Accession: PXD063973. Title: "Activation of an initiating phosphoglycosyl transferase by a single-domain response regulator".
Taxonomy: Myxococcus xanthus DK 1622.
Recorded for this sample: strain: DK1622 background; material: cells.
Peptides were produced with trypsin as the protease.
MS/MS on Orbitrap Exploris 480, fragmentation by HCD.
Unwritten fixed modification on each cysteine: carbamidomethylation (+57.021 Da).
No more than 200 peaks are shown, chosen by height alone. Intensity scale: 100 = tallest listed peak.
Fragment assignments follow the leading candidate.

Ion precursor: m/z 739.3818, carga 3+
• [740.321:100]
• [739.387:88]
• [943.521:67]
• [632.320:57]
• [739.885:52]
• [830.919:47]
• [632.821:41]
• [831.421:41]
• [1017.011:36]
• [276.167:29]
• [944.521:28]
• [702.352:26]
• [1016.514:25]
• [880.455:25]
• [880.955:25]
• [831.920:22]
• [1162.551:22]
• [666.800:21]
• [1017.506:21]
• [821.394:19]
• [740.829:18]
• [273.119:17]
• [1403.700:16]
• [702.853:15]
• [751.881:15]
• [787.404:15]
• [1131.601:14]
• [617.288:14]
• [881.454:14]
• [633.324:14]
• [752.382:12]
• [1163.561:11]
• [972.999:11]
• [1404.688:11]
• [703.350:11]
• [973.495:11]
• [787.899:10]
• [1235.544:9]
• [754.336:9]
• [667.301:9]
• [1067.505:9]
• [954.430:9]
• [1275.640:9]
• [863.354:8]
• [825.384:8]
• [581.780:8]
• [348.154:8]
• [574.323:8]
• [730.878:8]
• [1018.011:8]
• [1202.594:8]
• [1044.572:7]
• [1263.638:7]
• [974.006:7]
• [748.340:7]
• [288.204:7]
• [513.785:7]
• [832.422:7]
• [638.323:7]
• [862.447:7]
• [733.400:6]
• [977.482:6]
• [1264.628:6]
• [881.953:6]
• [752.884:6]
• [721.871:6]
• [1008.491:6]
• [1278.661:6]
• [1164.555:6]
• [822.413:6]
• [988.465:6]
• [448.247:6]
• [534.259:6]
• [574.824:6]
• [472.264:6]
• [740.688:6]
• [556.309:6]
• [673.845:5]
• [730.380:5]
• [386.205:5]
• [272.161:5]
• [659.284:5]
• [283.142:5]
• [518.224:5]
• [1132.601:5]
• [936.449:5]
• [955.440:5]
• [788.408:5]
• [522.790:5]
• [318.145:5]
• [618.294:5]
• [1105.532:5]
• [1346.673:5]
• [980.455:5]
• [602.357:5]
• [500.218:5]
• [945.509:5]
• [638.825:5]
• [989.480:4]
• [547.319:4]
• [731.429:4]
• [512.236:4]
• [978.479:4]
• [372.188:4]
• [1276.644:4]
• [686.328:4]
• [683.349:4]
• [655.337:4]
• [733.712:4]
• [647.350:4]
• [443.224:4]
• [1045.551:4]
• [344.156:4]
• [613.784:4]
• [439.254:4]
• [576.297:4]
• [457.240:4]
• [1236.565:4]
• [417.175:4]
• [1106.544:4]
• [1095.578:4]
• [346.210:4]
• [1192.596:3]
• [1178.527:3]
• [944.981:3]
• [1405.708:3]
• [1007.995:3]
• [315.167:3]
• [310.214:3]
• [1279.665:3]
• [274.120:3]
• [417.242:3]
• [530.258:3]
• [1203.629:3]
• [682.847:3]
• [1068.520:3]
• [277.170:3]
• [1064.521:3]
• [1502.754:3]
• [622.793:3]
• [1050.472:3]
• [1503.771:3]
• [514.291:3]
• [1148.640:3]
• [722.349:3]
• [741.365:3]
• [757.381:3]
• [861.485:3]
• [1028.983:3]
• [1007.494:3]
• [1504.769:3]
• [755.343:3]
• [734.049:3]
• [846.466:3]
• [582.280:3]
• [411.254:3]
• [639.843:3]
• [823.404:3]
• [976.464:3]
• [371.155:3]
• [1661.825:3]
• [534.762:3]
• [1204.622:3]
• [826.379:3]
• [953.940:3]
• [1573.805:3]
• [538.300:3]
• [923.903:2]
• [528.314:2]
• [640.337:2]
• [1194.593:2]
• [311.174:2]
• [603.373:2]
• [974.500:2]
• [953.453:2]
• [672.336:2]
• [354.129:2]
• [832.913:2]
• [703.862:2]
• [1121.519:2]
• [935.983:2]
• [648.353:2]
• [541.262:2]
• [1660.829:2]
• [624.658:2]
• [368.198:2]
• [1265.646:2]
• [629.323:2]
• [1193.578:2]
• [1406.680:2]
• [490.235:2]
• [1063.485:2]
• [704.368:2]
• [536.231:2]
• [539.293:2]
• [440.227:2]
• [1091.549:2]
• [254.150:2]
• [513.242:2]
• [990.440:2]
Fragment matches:
y2	288.20
y3	417.24
y5	602.36
y6	733.40
y7	862.45
y8	977.48
y9	1105.53
y10	1162.55
y10(2+)	581.78
y11	1275.64
y11(2+)	638.32
y12	1346.67
y12(2+)	673.85
y13	1403.70
y13(2+)	702.35
y14	1502.75
y14(2+)	751.88
y15	1573.81
y15(2+)	787.40
y16	1660.83
y16(2+)	830.92
y17(2+)	880.46
y19(2+)	973.00
y20(2+)	1016.51
b3	272.16
b5	457.24
b6	556.31
y4-NH3	528.31
y11-H2O(2+)	629.32
y16-NH3(2+)	822.41
y18-NH3(2+)	935.98
y20-H2O(2+)	1007.49
b3-H2O	254.15
b4-H2O	311.17
b6-H2O	538.30
p-NH3(3+)	733.71
p(3+)	739.39
internal SGQ	273.12
internal QVS	315.17
internal SGQV	372.19
internal LSGQ	386.21
internal SGQ+i	274.12
y10(2+)+i	582.28
y11(2+)+i	638.83
y13(2+)+i	702.85
y13(2+)+2i	703.35
p-NH3(3+)+i	734.05
y14(2+)+i	752.38
y14(2+)+2i	752.88
y15(2+)+i	787.90
y16(2+)+i	831.42
y16(2+)+2i	831.92
y16(2+)+3i	832.42
y17(2+)+i	880.96
y17(2+)+2i	881.45
y17(2+)+3i	881.95
y19(2+)+i	973.50
y8+i	978.48
y20-H2O(2+)+i	1008.00
y20-H2O(2+)+2i	1008.49
y20(2+)+i	1017.01
y20(2+)+2i	1017.51
y20(2+)+3i	1018.01
y9+i	1106.54
y10+i	1163.56
y10+2i	1164.56
y11+i	1276.64
y16+i	1661.83
Potential peptides:
- ALSGQVSAVGALGQDEMGKELR, very high
Monoisotopic mass: 2215.1267 Da
Mass error: -1.4 ppm
Intensity explained: 43%
Residues whose order the peaks leave open: A1-L2, G4-Q5, G18-K19, L21-R22